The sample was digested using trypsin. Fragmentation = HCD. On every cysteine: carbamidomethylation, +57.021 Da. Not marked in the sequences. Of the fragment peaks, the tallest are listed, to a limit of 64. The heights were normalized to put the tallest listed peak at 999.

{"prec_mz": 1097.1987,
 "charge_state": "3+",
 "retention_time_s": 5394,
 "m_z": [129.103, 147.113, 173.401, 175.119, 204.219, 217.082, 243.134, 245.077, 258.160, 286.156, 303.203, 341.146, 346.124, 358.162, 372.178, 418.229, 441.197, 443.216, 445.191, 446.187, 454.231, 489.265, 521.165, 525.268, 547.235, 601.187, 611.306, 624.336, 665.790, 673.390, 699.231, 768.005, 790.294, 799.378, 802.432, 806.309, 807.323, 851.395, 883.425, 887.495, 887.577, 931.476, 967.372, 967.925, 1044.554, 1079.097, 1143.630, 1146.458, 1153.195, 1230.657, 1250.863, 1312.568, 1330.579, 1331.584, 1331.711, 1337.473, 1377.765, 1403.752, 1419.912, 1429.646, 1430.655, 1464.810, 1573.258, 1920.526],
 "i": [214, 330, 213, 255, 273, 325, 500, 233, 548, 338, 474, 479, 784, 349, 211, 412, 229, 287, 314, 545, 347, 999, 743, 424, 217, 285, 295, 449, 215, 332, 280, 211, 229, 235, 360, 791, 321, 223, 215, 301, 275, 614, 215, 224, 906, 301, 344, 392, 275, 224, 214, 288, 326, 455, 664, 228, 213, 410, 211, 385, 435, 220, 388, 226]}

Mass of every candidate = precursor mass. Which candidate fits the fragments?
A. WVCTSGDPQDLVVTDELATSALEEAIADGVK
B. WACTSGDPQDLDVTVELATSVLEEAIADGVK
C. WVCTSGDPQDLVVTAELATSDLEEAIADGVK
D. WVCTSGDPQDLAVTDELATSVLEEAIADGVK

Answer: D

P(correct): 99%
Interpreted peaks: 147.113 y1, 303.203 y3, 418.229 y4, 489.265 y5, 673.390 y7, 802.432 y8, 931.476 y9, 1044.554 y10, 1143.630 y11, 1230.657 y12, 1331.711 y13, 286.156 b2, 446.187 b3, 547.235 b4, 806.309 b7, 1146.458 b10, 1330.579 b12, 1429.646 b13, 129.103 y1-H2O, 1312.568 b12-H2O, 258.160 a2, 217.082 internal TD, 243.134 internal EL, 245.077 internal DE, 341.146 internal DPQ, 346.124 internal TDE, 358.162 internal DEL, 372.178 internal LEE, 443.216 internal LEEA, 445.191 internal VTDE, 454.231 internal PQDL, 525.268 internal PQDLA, 624.336 internal PQDLAV, 1331.584 b12 isotope, 1430.655 b13 isotope